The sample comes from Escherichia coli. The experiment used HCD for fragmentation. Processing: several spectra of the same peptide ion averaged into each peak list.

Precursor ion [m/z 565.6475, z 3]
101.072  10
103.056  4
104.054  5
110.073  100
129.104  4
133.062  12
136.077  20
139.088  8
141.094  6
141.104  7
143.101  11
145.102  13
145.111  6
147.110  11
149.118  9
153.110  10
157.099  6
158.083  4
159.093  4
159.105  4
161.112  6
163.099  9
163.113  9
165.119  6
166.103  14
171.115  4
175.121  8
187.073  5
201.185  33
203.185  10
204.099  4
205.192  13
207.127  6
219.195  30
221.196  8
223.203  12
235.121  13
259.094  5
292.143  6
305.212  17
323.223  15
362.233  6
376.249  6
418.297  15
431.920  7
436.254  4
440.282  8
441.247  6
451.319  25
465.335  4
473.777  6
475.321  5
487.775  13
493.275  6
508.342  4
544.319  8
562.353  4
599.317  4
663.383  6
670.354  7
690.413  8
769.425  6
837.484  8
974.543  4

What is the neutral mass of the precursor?
1693.921 Da [(m/z − 1.00728) × 3].

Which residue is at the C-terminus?
That is asparagine (N).

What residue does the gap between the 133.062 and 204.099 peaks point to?
The gap amounts to 71.037; the matching residue is alanine (A) at residue mass 71.037.

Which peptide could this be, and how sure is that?
1. [iTRAQ8plex]-LGSQFHIPHGLAN, 0.99

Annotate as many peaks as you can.
133.06,y1
204.10,y2
418.30,b1
475.32,b2
562.35,b3
690.41,b4
837.48,b5
974.54,b6
487.78,b6++
544.32,b7++
187.07,y2-NH3
292.14,internal PHG
101.07,imm Q
110.07,imm H
305.21,cleaved tag

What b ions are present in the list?
b1, b2, b3, b4, b5, b6 and b7.

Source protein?
Bifunctional aldehyde-alcohol dehydrogenase AdhE (adhE, P0A9Q7), residues 729 to 741.

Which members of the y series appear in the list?
y1 and y2.

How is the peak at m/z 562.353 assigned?
At m/z 562.353 the ion is b3, which denotes the first 3 residues (LGS), charge 1+.